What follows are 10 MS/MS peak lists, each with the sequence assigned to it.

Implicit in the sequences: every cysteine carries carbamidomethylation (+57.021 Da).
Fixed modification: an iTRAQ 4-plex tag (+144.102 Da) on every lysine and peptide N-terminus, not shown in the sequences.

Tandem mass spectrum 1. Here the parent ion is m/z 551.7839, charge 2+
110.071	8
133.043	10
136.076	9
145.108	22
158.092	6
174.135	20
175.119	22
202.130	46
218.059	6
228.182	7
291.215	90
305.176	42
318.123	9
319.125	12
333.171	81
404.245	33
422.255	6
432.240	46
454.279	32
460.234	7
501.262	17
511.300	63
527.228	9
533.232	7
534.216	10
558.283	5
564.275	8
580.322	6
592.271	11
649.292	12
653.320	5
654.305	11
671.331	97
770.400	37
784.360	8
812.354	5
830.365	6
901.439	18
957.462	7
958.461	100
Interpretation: GMVCGYK
Probability correct: 0.99
Lower-ranked matches: none
Explained intensity: 74%
Protein match: Serine protease 42 (Prss42, Q8VIF2)
Position in protein: 250-256
Taxon: Mus musculus
Observed mass: 1101.553 Da
Stretches of unproven order: none
Annotated peaks:
- 291.22: y(1)
- 454.28: y(2)
- 511.30: y(3)
- 671.33: y(4)
- 770.40: y(5)
- 901.44: y(6)
- 202.13: b(1)
- 333.17: b(2)
- 432.24: b(3)
- 592.27: b(4)
- 649.29: b(5)
- 812.35: b(6)
- 653.32: y(4)-H2O
- 654.31: y(4)-NH3
- 174.14: a(1)
- 305.18: a(2)
- 404.25: a(3)
- 564.28: a(4)
- 784.36: a(6)
- 218.06: internal-CG
- 133.04: immonium C(cam)
- 136.08: immonium Y
- 145.11: cleaved tag

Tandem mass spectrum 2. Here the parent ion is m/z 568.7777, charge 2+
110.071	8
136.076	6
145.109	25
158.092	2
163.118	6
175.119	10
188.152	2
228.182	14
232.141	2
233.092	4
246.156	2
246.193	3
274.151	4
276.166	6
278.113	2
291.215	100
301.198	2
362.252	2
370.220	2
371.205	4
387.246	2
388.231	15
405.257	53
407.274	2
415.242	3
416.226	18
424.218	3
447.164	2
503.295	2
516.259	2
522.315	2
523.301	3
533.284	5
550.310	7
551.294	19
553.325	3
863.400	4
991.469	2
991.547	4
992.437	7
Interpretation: EAQSICER
Probability correct: 0.90
Lower-ranked matches: none
Explained intensity: 13%
Observed mass: 1135.541 Da
Stretches of unproven order: A2-E7
Annotated peaks:
- 175.12: y(1)
- 863.40: y(7)
- 274.15: b(1)
- 158.09: y(1)-NH3
- 447.16: y(3)-NH3
- 246.16: a(1)
- 145.11: cleaved tag

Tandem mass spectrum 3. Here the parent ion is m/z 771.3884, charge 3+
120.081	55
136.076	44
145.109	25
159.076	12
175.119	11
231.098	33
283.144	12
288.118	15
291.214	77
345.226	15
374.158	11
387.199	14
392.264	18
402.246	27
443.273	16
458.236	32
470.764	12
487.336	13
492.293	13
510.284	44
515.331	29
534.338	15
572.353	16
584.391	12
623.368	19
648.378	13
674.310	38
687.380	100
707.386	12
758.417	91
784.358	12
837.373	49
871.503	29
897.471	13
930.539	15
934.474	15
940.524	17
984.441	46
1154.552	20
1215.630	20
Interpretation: TVGLGDAISAEGLFYSEARPD
Probability correct: 0.99
Lower-ranked matches: none
Explained intensity: 68%
Protein match: ADP-dependent glucokinase (Adpgk, Q8VDL4)
Position in protein: 476-496
Taxon: Mus musculus
Observed mass: 2311.143 Da
Stretches of unproven order: T1-V2, S9-E11, S16-E17, P20-D21
Annotated peaks:
- 231.10: y(2)
- 387.20: y(3)
- 458.24: y(4)
- 674.31: y(6)
- 837.37: y(7)
- 984.44: y(8)
- 1154.55: y(10)
- 345.23: b(2)
- 402.25: b(3)
- 515.33: b(4)
- 572.35: b(5)
- 687.38: b(6)
- 758.42: b(7)
- 871.50: b(8)
- 1215.63: b(12)
- 940.52: b(9)-H2O
- 487.34: a(4)
- 159.08: internal-SA
- 288.12: internal-SAE
- 120.08: immonium F
- 136.08: immonium Y
- 145.11: cleaved tag

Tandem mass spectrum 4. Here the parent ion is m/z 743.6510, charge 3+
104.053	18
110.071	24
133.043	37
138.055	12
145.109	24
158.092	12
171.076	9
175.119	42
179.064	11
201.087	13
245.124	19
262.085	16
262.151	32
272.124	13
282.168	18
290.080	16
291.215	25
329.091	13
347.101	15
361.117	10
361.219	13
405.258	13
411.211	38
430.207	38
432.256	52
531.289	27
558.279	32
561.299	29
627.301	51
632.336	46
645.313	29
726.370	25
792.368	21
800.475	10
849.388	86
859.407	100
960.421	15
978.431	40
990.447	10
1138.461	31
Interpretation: HEFSVDMTCEGCAEAVSR
Probability correct: 0.99
Lower-ranked matches: none
Explained intensity: 90%
Protein match: Copper transport protein ATOX1 (Atox1, O08997)
Position in protein: 4-21
Taxon: Mus musculus
Observed mass: 2227.931 Da
Stretches of unproven order: V5-D6
Annotated peaks:
- 175.12: y(1)
- 262.15: y(2)
- 361.22: y(3)
- 432.26: y(4)
- 561.30: y(5)
- 632.34: y(6)
- 792.37: y(7)
- 849.39: y(8)
- 978.43: y(9)
- 1138.46: y(10)
- 282.17: b(1)
- 411.21: b(2)
- 558.28: b(3)
- 645.31: b(4)
- 859.41: b(6)
- 430.21: b(6)^2
- 990.45: b(7)
- 158.09: y(1)-NH3
- 245.12: y(2)-NH3
- 960.42: y(9)-H2O
- 627.30: b(4)-H2O
- 726.37: b(5)-H2O
- 201.09: internal-AE
- 262.09: internal-TC
- 272.12: internal-AEA
- 290.08: internal-CE
- 329.09: internal-CEG-H2O
- 347.10: internal-CEG
- 361.12: internal-CAE
- 104.05: immonium M
- 110.07: immonium H
- 133.04: immonium C(cam)
- 145.11: cleaved tag

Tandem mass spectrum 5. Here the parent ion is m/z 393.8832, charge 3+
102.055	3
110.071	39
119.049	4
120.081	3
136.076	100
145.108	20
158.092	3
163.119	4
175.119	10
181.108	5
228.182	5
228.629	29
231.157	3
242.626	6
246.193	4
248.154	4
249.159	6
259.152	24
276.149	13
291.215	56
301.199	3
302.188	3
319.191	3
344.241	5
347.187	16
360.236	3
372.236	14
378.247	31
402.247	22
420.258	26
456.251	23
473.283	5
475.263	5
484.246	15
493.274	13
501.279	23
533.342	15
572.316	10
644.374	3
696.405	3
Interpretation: MAHYLEK
Probability correct: 0.90
Lower-ranked matches: none
Explained intensity: 63%
Protein match: Carnitine O-acetyltransferase (Crat, P47934)
Position in protein: 603-609
Taxon: Mus musculus
Observed mass: 1178.628 Da
Stretches of unproven order: none
Annotated peaks:
- 291.22: y(1)
- 420.26: y(2)
- 533.34: y(3)
- 696.41: y(4)
- 276.15: b(1)
- 347.19: b(2)
- 484.25: b(3)
- 242.63: b(3)^2
- 402.25: y(2)-H2O
- 248.15: a(1)
- 319.19: a(2)
- 456.25: a(3)
- 102.06: immonium E
- 110.07: immonium H
- 136.08: immonium Y
- 145.11: cleaved tag

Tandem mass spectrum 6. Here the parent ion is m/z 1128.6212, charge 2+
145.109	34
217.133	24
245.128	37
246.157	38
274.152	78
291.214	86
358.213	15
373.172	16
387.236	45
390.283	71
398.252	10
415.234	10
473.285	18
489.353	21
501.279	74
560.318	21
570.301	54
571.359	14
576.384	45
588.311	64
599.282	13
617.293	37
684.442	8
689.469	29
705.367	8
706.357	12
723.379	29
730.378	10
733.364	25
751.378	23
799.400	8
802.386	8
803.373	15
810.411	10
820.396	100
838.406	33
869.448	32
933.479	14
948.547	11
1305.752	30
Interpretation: ELNSYSIPFLGSDISVVK
Probability correct: 0.99
Lower-ranked matches: none
Explained intensity: 89%
Protein match: Saccharopine dehydrogenase-like oxidoreductase (Sccpdh, Q8R127)
Position in protein: 240-257
Taxon: Mus musculus
Observed mass: 2255.228 Da
Stretches of unproven order: P8-L10, G11-D13
Annotated peaks:
- 291.21: y(1)
- 390.28: y(2)
- 489.35: y(3)
- 576.38: y(4)
- 689.47: y(5)
- 948.55: y(8)
- 1305.75: y(11)
- 274.15: b(1)
- 387.24: b(2)
- 501.28: b(3)
- 588.31: b(4)
- 751.38: b(5)
- 838.41: b(6)
- 570.30: b(4)-H2O
- 733.36: b(5)-H2O
- 820.40: b(6)-H2O
- 933.48: b(7)-H2O
- 246.16: a(1)
- 473.29: a(3)
- 560.32: a(4)
- 723.38: a(5)
- 810.41: a(6)
- 217.13: internal-PF-CO
- 245.13: internal-PF
- 358.21: internal-IPF
- 373.17: internal-LGSD
- 415.23: internal-PFLG
- 617.29: internal-PFLGSD
- 145.11: cleaved tag

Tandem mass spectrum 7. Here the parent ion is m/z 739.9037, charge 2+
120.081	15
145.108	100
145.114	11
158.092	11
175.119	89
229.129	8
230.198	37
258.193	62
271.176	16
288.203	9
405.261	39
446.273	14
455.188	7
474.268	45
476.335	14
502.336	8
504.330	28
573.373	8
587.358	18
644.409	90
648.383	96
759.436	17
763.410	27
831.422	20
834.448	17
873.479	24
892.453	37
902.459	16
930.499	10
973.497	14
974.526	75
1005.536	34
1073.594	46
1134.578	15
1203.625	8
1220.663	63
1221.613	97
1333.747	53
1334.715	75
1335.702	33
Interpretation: ISEIEDAAFLAR
Probability correct: 0.99
Lower-ranked matches: none
Explained intensity: 54%
Observed mass: 1477.793 Da
Stretches of unproven order: F9-A11
Annotated peaks:
- 175.12: y(1)
- 648.38: y(6)
- 763.41: y(7)
- 892.45: y(8)
- 1005.54: y(9)
- 1134.58: y(10)
- 1221.61: y(11)
- 258.19: b(1)
- 474.27: b(3)
- 587.36: b(4)
- 831.42: b(6)
- 902.46: b(7)
- 973.50: b(8)
- 158.09: y(1)-NH3
- 229.13: y(2)-NH3
- 230.20: a(1)
- 446.27: a(3)
- 120.08: immonium F
- 145.11: cleaved tag

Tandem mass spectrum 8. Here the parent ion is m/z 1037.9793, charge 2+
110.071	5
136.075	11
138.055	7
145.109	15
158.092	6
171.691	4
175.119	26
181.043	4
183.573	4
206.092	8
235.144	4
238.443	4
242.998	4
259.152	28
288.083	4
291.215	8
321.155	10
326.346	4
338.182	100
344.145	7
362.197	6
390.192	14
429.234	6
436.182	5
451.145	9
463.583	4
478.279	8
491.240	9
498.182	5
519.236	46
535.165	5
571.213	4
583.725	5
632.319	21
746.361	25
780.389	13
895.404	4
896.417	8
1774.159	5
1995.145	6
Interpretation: NMELNVYGDDVEVDYR
Probability correct: 0.99
Lower-ranked matches: none
Explained intensity: 76%
Protein match: GPI-anchor transamidase (Pigk, Q9CXY9)
Position in protein: 107-122
Taxon: Mus musculus
Observed mass: 2073.944 Da
Stretches of unproven order: V6-D10, V11-D14
Annotated peaks:
- 175.12: y(1)
- 338.18: y(2)
- 780.39: y(6)
- 259.15: b(1)
- 390.19: b(2)
- 519.24: b(3)
- 632.32: b(4)
- 746.36: b(5)
- 158.09: y(1)-NH3
- 321.16: y(2)-NH3
- 436.18: y(3)-NH3
- 362.20: a(2)
- 491.24: a(3)
- 288.08: internal-GDD
- 344.15: internal-DVE
- 451.15: internal-YGDD
- 136.08: immonium Y
- 145.11: cleaved tag

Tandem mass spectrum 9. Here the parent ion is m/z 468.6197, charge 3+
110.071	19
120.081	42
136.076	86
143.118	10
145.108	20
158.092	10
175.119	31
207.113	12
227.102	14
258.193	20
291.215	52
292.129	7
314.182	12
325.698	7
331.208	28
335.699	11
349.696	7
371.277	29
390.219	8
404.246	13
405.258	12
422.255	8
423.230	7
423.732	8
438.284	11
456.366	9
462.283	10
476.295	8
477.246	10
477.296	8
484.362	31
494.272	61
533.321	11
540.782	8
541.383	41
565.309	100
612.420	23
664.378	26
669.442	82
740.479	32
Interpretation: LLLGAGAVAYGVR
Probability correct: 0.99
Lower-ranked matches: none
Explained intensity: 70%
Protein match: Prohibitin-2 (Phb2, O35129)
Position in protein: 25-37
Taxon: Mus musculus
Observed mass: 1402.837 Da
Stretches of unproven order: G11-V12
Annotated peaks:
- 175.12: y(1)
- 331.21: y(3)
- 494.27: y(4)
- 565.31: y(5)
- 664.38: y(6)
- 258.19: b(1)
- 371.28: b(2)
- 484.36: b(3)
- 541.38: b(4)
- 612.42: b(5)
- 669.44: b(6)
- 740.48: b(7)
- 158.09: y(1)-NH3
- 314.18: y(3)-NH3
- 477.25: y(4)-NH3
- 456.37: a(3)
- 292.13: internal-AYG
- 136.08: immonium Y
- 145.11: cleaved tag

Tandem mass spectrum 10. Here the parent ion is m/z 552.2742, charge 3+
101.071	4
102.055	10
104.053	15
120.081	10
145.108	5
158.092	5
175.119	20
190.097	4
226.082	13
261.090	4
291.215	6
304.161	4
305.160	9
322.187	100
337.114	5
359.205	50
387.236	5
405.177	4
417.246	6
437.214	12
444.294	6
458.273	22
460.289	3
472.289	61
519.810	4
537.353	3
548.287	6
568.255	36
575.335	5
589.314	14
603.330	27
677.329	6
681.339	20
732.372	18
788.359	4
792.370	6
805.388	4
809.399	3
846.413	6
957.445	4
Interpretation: VDIMENQIMDFR
Probability correct: 0.99
Lower-ranked matches: none
Explained intensity: 79%
Protein match: Glutathione S-transferase Mu 5 (Gstm5, P48774)
Position in protein: 100-111
Taxon: Mus musculus
Observed mass: 1653.801 Da
Stretches of unproven order: V1-D2
Annotated peaks:
- 175.12: y(1)
- 322.19: y(2)
- 437.21: y(3)
- 568.26: y(4)
- 681.34: y(5)
- 809.40: y(6)
- 359.21: b(2)
- 472.29: b(3)
- 603.33: b(4)
- 732.37: b(5)
- 846.41: b(6)
- 158.09: y(1)-NH3
- 305.16: y(2)-NH3
- 792.37: y(6)-NH3
- 957.45: b(7)-NH3
- 444.29: a(3)
- 575.34: a(4)
- 261.09: internal-ME
- 101.07: immonium Q
- 102.06: immonium E
- 104.05: immonium M
- 120.08: immonium F
- 145.11: cleaved tag

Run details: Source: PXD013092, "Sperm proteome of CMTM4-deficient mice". Taxonomy: Mus musculus. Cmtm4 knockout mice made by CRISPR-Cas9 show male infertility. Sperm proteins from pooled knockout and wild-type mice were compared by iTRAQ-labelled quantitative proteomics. Conditions of this sample: material: sperm; itraq mix: Cmtm4 knockout and wild type. The digestion used trypsin. MS/MS acquired on Q Exactive.